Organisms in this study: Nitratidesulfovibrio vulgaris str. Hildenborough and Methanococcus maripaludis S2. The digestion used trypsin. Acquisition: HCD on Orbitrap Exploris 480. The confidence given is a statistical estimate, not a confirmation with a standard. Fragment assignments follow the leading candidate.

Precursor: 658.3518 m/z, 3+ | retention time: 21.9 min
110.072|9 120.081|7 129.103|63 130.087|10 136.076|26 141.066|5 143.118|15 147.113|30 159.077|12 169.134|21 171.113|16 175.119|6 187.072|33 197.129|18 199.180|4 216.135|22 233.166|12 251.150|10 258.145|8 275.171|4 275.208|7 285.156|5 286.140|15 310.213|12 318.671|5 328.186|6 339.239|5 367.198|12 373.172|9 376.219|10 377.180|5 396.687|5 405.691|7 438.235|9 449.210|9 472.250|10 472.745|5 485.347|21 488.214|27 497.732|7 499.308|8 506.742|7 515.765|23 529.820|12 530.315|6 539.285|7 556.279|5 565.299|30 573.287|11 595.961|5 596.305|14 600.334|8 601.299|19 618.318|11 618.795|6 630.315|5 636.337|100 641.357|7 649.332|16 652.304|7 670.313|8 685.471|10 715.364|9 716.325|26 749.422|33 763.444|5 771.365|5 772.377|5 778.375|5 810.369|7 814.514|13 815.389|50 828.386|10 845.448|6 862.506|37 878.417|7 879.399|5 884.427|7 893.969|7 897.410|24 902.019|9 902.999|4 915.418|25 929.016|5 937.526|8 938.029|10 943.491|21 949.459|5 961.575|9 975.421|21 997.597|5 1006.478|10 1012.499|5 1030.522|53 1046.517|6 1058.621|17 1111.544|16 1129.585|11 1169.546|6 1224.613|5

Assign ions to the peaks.
147.113: y1
275.171: y2
376.219: y3
539.285: y4
636.337: y5
318.671: y5^2
749.422: y6
862.506: y7
961.575: y8
1058.621: y9
529.820: y9^2
251.150: b2
670.313: b7
771.365: b8
828.386: b9
915.418: b10
506.742: b11^2
1111.544: b12
556.279: b12^2
1224.613: b13
129.103: y1-H2O
130.087: y1-NH3
258.145: y2-NH3
618.318: y5-H2O
652.304: b7-H2O
377.180: b8-H2O^2
810.369: b9-H2O
405.691: b9-H2O^2
897.410: b10-H2O
449.210: b10-H2O^2
497.732: b11-H2O^2
310.213: internal PVI
110.072: immonium H
136.076: immonium Y

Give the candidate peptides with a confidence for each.
IHSSSGTTGSPVIIPYTQK
ID confidence: very high

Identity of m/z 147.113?
m/z 147.113 is assigned as y1, that is, the last residue (K), charge 1+.

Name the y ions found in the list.
y1, y2, y3, y4, y5, y6, y7, y8 and y9.

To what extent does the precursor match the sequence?
The error is +3.6 ppm, given a calculated m/z of 658.3495.